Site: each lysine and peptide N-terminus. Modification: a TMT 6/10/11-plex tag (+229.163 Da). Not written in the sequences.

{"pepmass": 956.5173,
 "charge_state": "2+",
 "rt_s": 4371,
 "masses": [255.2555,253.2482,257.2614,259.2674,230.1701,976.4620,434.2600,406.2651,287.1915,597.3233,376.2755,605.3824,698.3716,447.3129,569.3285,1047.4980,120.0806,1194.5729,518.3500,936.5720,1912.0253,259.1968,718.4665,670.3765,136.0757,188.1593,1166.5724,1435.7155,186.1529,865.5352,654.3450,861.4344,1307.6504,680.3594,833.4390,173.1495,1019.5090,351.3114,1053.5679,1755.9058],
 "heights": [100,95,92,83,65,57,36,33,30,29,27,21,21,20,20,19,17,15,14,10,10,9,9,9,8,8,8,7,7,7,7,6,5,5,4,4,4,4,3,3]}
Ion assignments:
- Imm-F, 120.0806
- Imm-Y, 136.0757
- tag ion, 230.1701
- a1+, 259.1968
- b1+, 287.1915
- y1+, 376.2755
- a2+, 406.2651
- b2+, 434.2600
- y2+, 447.3129
- y3+, 518.3500
- a3+, 569.3285
- b3+, 597.3233
- y4+, 605.3824
- a4+, 670.3765
- b4-H2O+, 680.3594
- b4+, 698.3716
- y5+, 718.4665
- a5+, 833.4390
- b5+, 861.4344
- y6+, 865.5352
- y7+, 936.5720
- b6+, 976.4620
- a7+, 1019.5090
- b7+, 1047.4980
- a8+, 1166.5724
- b8+, 1194.5729
- b9+, 1307.6504
- prec+, 1912.0253
Peptide candidates:
1) GFYTYDAFLSAAK (0.99)
Chemical formula: C86[13C]8H136N16[15N]2O24
Calculated mass: 1911.0184 Da
Precursor mass error: +0.9 ppm
Intensity explained: 56%
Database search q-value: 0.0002
Source protein: chitinase (KIW84_050016, A0A9D5AE28)
Taxon: Pisum sativum
Measured neutral mass: 1911.020 Da
Order not fixed by the main ion series: none

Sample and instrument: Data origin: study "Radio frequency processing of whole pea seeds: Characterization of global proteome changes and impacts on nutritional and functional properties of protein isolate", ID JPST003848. Organism of origin: Lathyrus oleraceus subsp. oleraceus. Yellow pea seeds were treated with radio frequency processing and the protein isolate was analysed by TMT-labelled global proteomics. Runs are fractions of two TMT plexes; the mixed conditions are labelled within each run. Experimental condition: material: seed protein isolate. The digestion used trypsin. The data come from Q Exactive.